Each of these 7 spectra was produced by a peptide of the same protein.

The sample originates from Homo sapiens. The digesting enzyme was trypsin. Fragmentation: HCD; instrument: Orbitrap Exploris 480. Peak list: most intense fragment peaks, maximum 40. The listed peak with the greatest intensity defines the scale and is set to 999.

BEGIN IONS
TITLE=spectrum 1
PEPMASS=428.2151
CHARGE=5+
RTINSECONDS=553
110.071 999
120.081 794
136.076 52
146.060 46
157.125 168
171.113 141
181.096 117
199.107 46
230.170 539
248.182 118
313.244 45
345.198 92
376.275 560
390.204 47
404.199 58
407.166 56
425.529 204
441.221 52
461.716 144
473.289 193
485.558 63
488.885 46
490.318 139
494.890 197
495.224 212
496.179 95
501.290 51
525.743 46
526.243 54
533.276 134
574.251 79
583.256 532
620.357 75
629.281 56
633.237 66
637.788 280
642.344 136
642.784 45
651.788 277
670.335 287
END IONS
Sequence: [TMT6plex]-DTSHHDQDHPTFNK[TMT6plex]
Assignment confidence: confident
Ion assignments:
- imm. H, 110.071
- imm. F, 120.081
- internal-PT-CO, 171.113
- internal-PT-H2O, 181.096
- internal-PT, 199.107
- whole tag, 230.170
- b1, 345.198
- y1, 376.275
- b5++, 404.199
- b6++, 461.716
- y2-NH3, 473.289
- y2, 490.318
- internal-HDQD, 496.179
- b7++, 525.743
- b7++ isotope, 526.243
- b3, 533.276
- b8-H2O++, 574.251
- b8++, 583.256
- y3-NH3, 620.357
- a4, 642.344
- b9-H2O++, 642.784
- b9++, 651.788
- b4, 670.335

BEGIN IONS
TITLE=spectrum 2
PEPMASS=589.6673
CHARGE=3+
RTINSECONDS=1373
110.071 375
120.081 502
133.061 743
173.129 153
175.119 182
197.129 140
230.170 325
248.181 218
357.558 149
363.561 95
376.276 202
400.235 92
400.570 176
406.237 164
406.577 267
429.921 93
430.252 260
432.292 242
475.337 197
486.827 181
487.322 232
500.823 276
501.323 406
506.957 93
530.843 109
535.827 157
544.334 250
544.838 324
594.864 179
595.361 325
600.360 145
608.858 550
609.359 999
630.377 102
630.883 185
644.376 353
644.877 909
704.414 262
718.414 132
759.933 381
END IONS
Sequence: [TMT6plex]-K[TMT6plex]LYHSEAFTVN
Assignment confidence: confident
Ion assignments:
- imm. H, 110.071
- imm. F, 120.081
- y1, 133.061
- whole tag, 230.170
- b3++, 432.292
- b4++, 500.823
- b5-NH3++, 535.827
- b5++, 544.334
- b5++ isotope, 544.838
- b6++, 608.858
- b7++, 644.376

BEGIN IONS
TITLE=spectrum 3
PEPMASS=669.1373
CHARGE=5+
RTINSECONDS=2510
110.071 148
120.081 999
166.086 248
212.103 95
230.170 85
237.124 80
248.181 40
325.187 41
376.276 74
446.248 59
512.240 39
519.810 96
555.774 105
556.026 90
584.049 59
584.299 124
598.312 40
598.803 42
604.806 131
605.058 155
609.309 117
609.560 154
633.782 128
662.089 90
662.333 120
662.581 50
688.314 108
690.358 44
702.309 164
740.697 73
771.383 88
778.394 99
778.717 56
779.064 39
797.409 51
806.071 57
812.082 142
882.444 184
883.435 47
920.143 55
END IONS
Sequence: [TMT6plex]-TDTSHHDQDHPTFNK[TMT6plex]ITPNLAEFAF
Assignment confidence: confident
Ion assignments:
- imm. H, 110.071
- imm. F, 120.081
- y1, 166.086
- internal-PN, 212.103
- whole tag, 230.170
- y2, 237.124
- internal-PNL, 325.187
- b2, 446.248
- b7++, 512.240
- b9++, 633.782
- b10++, 702.309
- b15+++, 740.697
- b5, 771.383
- b16+++, 778.394
- b17+++, 812.082
- b19+++, 882.444
- b20+++, 920.143

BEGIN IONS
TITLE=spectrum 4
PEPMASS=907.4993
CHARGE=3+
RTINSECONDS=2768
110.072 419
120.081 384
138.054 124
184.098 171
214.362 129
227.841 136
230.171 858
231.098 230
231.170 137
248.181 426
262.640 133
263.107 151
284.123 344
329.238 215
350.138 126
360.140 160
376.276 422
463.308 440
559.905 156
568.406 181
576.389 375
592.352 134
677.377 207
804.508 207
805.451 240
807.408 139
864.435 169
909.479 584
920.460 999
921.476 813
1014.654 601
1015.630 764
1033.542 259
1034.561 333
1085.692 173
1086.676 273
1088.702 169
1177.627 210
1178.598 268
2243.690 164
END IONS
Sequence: [TMT6plex]-VFSNGADLSGVTEEAPLK[Succinyl]LSK[TMT6plex]
Assignment confidence: fairly confident
Ion assignments:
- imm. F, 120.081
- whole tag, 230.171
- b1, 329.238
- internal-TEE, 360.140
- y1, 376.276
- y2, 463.308
- y3, 576.389
- b4, 677.377
- y4, 804.508
- b6, 805.451
- b7, 920.460
- y6, 1014.654
- b8, 1033.542
- y7, 1085.692
- b10, 1177.627

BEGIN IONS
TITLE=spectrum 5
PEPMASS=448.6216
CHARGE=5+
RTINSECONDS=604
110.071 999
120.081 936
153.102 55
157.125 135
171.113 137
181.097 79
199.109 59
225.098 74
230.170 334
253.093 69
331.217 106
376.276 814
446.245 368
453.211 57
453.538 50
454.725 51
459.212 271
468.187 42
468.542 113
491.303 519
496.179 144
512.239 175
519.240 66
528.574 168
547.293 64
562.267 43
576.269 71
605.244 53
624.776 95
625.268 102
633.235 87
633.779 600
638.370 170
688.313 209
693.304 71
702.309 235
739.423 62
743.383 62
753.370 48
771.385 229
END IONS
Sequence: [TMT6plex]-TDTSHHDQDHPTFN[Deamidated]K[TMT6plex]
Assignment confidence: confident
Ion assignments:
- imm. H, 110.071
- imm. F, 120.081
- internal-PT-CO, 171.113
- internal-PT-H2O, 181.097
- internal-PT, 199.109
- internal-SH, 225.098
- whole tag, 230.170
- internal-HD, 253.093
- b1, 331.217
- y1, 376.276
- b2, 446.245
- b6++, 454.725
- b10+++, 468.542
- y2, 491.303
- internal-HDQD, 496.179
- b7++, 512.239
- b3, 547.293
- b8++, 576.269
- b9-H2O++, 624.776
- b9-NH3++, 625.268
- b9++, 633.779
- y3, 638.370
- b10-H2O++, 693.304
- b10++, 702.309
- y4, 739.423
- b5-H2O, 753.370
- b5, 771.385

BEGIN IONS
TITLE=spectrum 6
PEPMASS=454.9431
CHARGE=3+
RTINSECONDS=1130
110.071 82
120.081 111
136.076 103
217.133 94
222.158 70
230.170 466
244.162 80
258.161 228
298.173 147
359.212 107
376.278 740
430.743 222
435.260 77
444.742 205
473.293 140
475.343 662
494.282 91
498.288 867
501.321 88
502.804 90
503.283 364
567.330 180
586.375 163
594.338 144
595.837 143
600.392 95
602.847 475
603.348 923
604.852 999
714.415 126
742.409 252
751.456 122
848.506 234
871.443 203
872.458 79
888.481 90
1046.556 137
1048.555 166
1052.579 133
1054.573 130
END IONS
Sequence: [TMT6plex]-ERPFEVK[TMT6plex]
Assignment confidence: confident
Ion assignments:
- imm. F, 120.081
- whole tag, 230.170
- b2++, 258.161
- b3-NH3++, 298.173
- b1, 359.212
- y1, 376.278
- b5++, 444.742
- y2, 475.343
- b6++, 494.282
- b2-NH3, 498.288
- y6++, 502.804
- y3-H2O, 586.375
- b4-NH3, 742.409
- y4, 751.456
- y5, 848.506
- b5-NH3, 871.443
- b5, 888.481

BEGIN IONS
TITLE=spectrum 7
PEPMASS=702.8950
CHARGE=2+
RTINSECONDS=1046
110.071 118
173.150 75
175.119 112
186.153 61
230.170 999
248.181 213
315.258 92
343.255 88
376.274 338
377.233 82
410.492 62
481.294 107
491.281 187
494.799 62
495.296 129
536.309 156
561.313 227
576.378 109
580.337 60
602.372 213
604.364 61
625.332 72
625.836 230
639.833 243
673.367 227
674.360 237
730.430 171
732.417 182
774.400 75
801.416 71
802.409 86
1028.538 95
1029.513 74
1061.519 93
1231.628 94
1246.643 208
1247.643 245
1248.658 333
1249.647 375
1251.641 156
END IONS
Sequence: [TMT6plex]-FNIQHC[Carbamidomethyl]K[TMT6plex]
Assignment confidence: confident
Ion assignments:
- imm. H, 110.071
- whole tag, 230.170
- y1, 376.274
- b1, 377.233
- b2, 491.281
- y2, 536.309
- a3, 576.378
- b3, 604.364
- y3, 673.367
- b4, 732.417
- y4, 801.416
- y6, 1028.538
- b6, 1029.513

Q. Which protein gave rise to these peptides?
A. Alpha-1-antitrypsin (SERPINA1, P01009).

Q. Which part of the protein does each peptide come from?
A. TDTSHHDQDHPTFNK (35-49), TDTSHHDQDHPTFNKITPNLAEFAF (35-59), DTSHHDQDHPTFNK (36-49), KLYHSEAFTVN (160-170), ERPFEVK (219-225), FNIQHCK (251-257), VFSNGADLSGVTEEAPLKLSK (335-355).

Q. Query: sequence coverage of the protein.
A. They cover 71 of 418 residues (17%).